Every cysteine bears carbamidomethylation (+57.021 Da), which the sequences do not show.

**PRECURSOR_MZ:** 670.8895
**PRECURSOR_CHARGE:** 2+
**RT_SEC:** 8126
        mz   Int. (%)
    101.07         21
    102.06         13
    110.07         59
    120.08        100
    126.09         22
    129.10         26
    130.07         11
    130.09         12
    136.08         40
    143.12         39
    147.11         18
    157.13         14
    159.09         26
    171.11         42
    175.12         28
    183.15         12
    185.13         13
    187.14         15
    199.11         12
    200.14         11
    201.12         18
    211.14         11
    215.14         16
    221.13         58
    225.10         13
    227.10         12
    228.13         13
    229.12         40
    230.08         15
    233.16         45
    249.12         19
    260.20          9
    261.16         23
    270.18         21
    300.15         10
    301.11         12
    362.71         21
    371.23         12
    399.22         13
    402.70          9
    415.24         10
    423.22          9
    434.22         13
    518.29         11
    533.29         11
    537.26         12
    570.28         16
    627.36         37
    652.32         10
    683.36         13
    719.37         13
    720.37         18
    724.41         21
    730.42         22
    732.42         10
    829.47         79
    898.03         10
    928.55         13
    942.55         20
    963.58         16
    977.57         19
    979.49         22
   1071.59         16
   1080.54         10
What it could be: {"GIVELPTLEELK": "secure, 99%"}
Mods: none
Theoretical neutral mass: 1339.7599 Da
Intensity explained: 28%
Bonds covered: 8 of 11
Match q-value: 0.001
From protein: NADH dehydrogenase [ubiquinone] 1 alpha subcomplex subunit 8 (Ndufa8, Q9DCJ5)
Measured neutral mass: 1339.764 Da
Termini: one end was not made by the enzyme
Residues whose order the peaks leave open: G1-I2, T7-L8
Assigned peaks: y7 at 829.47; b2 at 171.11; a2 at 143.12; y1-18 at 129.10; b3 at 270.18; y8 at 942.55; y1 at 147.11; int(PTLEE) at 570.28; y9 at 1071.59; imm(E) at 102.06; b4 at 399.22; int(PTLEEL) at 683.36; y3-18 at 371.23; y1-17 at 130.09; y4 at 518.29; y7^2 at 415.24; y6 at 732.42; y2 at 260.20

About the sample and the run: Source organism: Mus musculus. Recorded for this sample: genotype: wild type. The proteins had been digested by trypsin. Spectra were recorded on Q Exactive Plus using HCD fragmentation.